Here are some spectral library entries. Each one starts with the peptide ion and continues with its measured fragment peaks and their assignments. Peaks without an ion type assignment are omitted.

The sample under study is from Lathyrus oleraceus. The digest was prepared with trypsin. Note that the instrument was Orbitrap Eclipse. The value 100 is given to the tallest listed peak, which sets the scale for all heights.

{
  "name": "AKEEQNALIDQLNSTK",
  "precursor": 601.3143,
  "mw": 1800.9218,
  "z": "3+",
  "ions": [[805.405, 100, "y7+"], [918.489, 71, "y8+"], [771.364, 55, "b7+"], [884.447, 40, "b8+"], [449.236, 28, "y4+"], [562.320, 27, "y5+"], [690.379, 25, "y6+"], [700.327, 22, "b6+"], [754.341, 19, "b7-NH3+"], [673.354, 17, "y6-NH3+"], [129.101, 16, "y1-H2O+"], [386.185, 16, "b7++"], [867.424, 15, "b8-NH3+"], [335.192, 15, "y3+"], [1031.573, 14, "y9+"], [788.381, 12, "y7-NH3+"], [244.092, 11, "int DQ"], [357.177, 10, "int IDQ"], [683.301, 9, "b6-NH3+"], [350.667, 9, "b6++"], [901.468, 8, "y8-NH3+"], [377.674, 7, "b7-NH3++"], [586.284, 7, "b5+"], [753.354, 7, "b7-H2O+"], [248.160, 6, "y2+"], [432.210, 6, "y4-NH3+"], [787.395, 5, "y7-H2O+"], [229.118, 5, "int ID"], [200.139, 5, "b2+"], [147.112, 5, "y1+"], [342.154, 5, "b6-NH3++"], [900.480, 5, "y8-H2O+"], [856.450, 4, "a8+"], [997.531, 4, "b9+"], [672.365, 4, "y6-H2O+"], [866.437, 4, "b8-H2O+"], [458.224, 3, "b4+"], [329.181, 3, "b3+"], [130.085, 3, "y1-NH3+"], [299.171, 3, "int NAL"], [470.259, 3, "int LIDQ"], [545.293, 2, "y5-NH3+"], [743.370, 2, "a7+"], [202.082, 2, "int NS"], [201.123, 2, "int ID-CO"], [1113.558, 2, "b10+ M+1"], [183.112, 2, "b2-NH3+"], [431.225, 2, "y4-H2O+"], [377.180, 2, "b7-H2O++"], [228.134, 2, "int LN"], [1112.563, 2, "b10+"], [568.271, 2, "b5-H2O+"]]
}
ID confidence: near certain